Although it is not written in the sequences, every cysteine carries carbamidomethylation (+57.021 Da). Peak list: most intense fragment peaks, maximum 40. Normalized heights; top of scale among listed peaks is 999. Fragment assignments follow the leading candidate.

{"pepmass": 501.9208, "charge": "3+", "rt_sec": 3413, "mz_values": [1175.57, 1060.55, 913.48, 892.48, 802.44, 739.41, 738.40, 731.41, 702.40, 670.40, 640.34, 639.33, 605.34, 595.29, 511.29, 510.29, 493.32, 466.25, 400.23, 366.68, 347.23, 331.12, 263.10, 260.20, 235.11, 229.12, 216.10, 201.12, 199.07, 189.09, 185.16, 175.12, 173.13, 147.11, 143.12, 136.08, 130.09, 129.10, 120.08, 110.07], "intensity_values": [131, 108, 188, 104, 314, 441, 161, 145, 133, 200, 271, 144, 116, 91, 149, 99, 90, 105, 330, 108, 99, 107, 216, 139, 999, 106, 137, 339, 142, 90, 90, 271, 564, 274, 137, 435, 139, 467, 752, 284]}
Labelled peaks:
120.08 Imm-F
173.13 a2
129.10 y1-H2O
201.12 b2
147.11 y1
913.48 y8
130.09 y1-NH3
1175.57 y10
1060.55 y9
331.12 int(SQD)
493.32 y4
Interpretation: ISQDFGSFEAFKK (confidence 0.99)
PTMs: none; Chemical formula: C70H102N16O21; Theoretical neutral mass: 1502.7405 Da; Mass error: +0.0 ppm; Explained intensity: 34%; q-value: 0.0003; Measured neutral mass: 1502.741 Da
Apparently also in the isolation window: DFVEYSLK, 2+, precursor 500.75. Ions: y2 260.20, b2 263.10, y3 347.23, y4 510.29, y5 639.33, y6 738.40

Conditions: Protease for the digest: trypsin. Instrument and fragmentation method: Orbitrap Exploris 480, HCD.